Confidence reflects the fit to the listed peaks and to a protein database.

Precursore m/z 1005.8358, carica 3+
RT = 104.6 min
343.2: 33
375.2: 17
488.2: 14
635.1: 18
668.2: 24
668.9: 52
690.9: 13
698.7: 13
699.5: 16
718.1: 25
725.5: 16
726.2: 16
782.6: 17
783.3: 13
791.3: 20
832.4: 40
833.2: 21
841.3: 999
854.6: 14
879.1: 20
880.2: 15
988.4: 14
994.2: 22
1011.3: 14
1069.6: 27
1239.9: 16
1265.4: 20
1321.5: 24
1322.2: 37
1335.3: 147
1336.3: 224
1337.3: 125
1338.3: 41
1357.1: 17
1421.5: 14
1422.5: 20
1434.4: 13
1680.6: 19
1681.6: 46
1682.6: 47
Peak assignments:
| m/z | ion |
|---|---|
| 343.2 | b1+ |
| 668.2 | y11++ |
| 718.1 | y12++ |
| 841.3 | b15++ |
| 994.2 | b18-H2O++ |
| 1321.5 | b23++ |
| 1335.3 | y11+ |
First choice: [+229.1629]-LPPLNSETGGNSANVPDLMDEFIAER
ID confidence: good, 90%
Chemical formula: C127[13C]4H208N33[15N]O45S; Bond coverage: 4 of 25; Taxon: Mus musculus; Residues whose order the peaks leave open: P2-N14, P16-I23, A24-R26

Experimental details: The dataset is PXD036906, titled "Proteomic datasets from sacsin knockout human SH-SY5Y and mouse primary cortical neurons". Organism: Mus musculus. The proteins had been digested by trypsin. The fragmentation method was CID. Fragment tolerance: 0.5 m/z.